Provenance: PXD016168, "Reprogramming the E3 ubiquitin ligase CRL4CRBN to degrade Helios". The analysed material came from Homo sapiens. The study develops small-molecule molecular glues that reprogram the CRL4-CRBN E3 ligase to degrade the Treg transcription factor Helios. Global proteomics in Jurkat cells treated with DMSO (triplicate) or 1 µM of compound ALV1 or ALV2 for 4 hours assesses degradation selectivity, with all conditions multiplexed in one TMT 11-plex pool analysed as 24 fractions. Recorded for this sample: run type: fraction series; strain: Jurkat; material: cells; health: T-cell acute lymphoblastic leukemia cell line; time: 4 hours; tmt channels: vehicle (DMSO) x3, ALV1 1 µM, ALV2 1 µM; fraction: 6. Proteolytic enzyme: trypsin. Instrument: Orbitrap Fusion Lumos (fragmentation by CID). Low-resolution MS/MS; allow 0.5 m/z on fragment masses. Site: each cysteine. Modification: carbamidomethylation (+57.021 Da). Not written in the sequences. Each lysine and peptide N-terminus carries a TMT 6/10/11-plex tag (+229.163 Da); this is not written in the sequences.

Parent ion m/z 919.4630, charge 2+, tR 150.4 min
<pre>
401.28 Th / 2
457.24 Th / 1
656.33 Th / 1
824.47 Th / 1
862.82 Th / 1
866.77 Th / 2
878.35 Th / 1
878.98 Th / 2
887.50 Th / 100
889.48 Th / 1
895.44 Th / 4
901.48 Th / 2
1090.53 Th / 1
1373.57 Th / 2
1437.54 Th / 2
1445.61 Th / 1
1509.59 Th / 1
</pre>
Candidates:
#1 VQQACEM[Oxidation]VMDILR: 0.55
#2 VQQACEMVM[Oxidation]DILR: 0.35
Organism: Homo sapiens
Measured neutral mass: 1836.911 Da
Matched peaks (top candidate):
401.28	y3
457.24	b2
656.33	b4
1437.54	b10